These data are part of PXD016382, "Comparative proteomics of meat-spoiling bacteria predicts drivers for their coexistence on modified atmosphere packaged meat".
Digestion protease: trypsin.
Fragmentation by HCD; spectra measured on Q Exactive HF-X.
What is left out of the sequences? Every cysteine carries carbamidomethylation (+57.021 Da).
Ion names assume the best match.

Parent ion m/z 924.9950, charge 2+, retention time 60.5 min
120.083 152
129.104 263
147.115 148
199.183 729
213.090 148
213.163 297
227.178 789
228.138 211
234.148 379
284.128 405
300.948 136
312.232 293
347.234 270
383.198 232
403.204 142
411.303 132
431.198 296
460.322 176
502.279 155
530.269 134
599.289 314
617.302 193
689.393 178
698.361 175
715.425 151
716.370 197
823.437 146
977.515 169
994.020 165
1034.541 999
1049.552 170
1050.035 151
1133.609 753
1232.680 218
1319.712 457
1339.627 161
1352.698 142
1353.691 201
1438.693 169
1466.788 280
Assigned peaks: 120.083 [imm. F] | 284.128 [internal-PDA] | 383.198 [b4] | 431.198 [internal-PDAF] | 530.269 [b5] | 599.289 [b6-H2O] | 617.302 [b6] | 698.361 [b7-H2O] | 715.425 [y6] | 716.370 [b7] | 977.515 [y8] | 1034.541 [y9] | 1133.609 [y10] | 1232.680 [y11] | 1319.712 [y12] | 1466.788 [y13]
Proposed sequence: VPDAFSVVGFDNIEIAR
Certainty: 0.90
Modified residues: none
Formula: C84H129N21O26
Theoretical neutral mass: 1847.9418 Da
Mass error: +18.2 ppm
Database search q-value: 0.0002
From protein: LacI family DNA-binding transcriptional regulator (MX635_01390, A0AAW8R840)
Protein positions: 260-276
Precursor neutral mass: 1847.975 Da
Residues whose order the peaks leave open: V1-A4, F10-D11, N12-R17